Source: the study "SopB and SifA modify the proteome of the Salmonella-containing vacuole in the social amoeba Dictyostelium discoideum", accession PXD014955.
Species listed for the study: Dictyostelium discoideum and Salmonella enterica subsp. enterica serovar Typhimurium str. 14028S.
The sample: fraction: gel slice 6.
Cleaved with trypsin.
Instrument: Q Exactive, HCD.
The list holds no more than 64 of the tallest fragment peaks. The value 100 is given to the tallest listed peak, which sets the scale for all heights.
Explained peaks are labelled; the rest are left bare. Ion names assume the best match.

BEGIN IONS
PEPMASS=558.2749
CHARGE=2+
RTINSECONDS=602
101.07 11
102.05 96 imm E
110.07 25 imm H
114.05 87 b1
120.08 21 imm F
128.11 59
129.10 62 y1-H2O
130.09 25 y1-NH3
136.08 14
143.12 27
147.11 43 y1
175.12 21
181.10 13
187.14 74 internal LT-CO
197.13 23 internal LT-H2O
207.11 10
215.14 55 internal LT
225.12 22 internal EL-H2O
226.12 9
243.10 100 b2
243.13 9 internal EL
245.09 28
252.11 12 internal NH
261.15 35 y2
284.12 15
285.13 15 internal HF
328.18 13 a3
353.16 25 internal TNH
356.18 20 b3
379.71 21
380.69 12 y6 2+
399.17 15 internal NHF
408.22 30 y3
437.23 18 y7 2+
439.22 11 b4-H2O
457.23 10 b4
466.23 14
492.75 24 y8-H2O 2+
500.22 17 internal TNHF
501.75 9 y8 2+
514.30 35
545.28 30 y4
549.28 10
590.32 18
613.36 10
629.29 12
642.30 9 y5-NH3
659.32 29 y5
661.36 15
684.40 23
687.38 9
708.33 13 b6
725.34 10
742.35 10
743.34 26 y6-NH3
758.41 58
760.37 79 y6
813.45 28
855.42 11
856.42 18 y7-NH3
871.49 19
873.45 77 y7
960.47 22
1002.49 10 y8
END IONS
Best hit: [+42.0106]-AELTNHFNK
Confidence in the match: 0.99
PTMs: acetylation on the N-terminus
Calculated mass: 1114.5407 Da
Mass error: -4.9 ppm
Backbone bonds with an ion: 8 of 8
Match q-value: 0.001
From protein: PCI domain-containing protein 2 homolog (pcid2, Q54PX7)
Species: Dictyostelium discoideum
Residues the ladder does not order: none